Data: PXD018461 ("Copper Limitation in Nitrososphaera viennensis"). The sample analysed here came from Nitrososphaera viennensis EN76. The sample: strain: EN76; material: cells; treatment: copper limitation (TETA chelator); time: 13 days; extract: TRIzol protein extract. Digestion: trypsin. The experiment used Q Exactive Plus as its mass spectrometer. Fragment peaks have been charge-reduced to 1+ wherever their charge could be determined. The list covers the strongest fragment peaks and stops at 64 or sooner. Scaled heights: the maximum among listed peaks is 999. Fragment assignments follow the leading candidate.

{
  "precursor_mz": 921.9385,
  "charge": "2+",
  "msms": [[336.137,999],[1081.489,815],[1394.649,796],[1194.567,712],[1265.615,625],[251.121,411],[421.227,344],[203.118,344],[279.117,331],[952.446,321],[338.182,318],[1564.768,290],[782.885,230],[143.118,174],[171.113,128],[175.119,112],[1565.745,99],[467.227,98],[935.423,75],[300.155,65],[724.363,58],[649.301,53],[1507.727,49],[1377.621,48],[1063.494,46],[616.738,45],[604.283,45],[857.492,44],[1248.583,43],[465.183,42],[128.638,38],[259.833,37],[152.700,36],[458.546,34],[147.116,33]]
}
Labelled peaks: 175.119 y1 +R; 338.182 y2 +Y; 467.227 y3 +E; 724.363 y5 +KE; 952.446 y7 +NN; 1081.489 y8 +E; 1194.567 y9 +L; 1265.615 y10 +A; 1394.649 y11 +E; 1507.727 y12 +I; 1564.768 y13 +G; 782.885 y13 2+; 279.117 b2 +FM; 336.137 b3 +G; 649.301 b6 +IEA; 935.423 y7-NH3; 1063.494 y8-H2O; 1248.583 y10-NH3; 1377.621 y11-NH3; 251.121 a2; 143.118 int GI-CO; 171.113 int GI; 300.155 int GIE
Peptide: FMGIEALENNKEEYR (firm)
PTMs: none | Theoretical neutral mass: 1841.8618 Da | Precursor error: +0.4 ppm | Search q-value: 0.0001 | Precursor neutral mass: 1841.862 Da | Residues the ladder does not order: F1-M2, K11-E12